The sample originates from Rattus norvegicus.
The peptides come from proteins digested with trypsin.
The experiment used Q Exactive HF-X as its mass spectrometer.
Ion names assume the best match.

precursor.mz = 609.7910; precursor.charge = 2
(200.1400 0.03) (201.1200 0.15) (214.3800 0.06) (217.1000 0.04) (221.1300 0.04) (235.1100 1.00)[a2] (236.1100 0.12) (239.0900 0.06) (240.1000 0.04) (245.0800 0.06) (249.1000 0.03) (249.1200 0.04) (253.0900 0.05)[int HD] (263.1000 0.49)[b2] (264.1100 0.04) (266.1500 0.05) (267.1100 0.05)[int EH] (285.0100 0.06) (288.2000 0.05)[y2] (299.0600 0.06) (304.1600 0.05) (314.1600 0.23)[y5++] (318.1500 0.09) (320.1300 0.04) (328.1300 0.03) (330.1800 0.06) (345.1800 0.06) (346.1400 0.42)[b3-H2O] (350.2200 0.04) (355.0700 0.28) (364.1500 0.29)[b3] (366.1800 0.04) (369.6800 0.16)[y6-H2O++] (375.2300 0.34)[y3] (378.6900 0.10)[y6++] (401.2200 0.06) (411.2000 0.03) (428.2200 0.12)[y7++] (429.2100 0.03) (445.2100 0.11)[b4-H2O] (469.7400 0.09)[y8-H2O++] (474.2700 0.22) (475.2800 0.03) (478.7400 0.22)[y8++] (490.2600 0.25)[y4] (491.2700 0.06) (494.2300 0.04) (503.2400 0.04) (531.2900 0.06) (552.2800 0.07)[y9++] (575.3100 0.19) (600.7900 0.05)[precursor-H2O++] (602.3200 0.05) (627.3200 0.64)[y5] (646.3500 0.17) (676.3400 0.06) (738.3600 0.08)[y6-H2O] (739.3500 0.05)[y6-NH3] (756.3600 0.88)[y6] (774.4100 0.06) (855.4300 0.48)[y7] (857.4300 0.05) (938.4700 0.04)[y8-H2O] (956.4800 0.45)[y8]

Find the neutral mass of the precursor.
Using (m/z − 1.00728) × 2, the mass is 1217.567 Da.

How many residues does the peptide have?
Its length is 10 residues.

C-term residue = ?
R = arginine.

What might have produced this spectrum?
DFTVEHDSLR
How sure: confident, 99%
Other candidates: none

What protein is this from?
Nodal modulator 1 (Nomo1, D3ZSA9), residues 302 to 311.

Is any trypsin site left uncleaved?
Zero missed sites.

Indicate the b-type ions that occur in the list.
b2 and b3.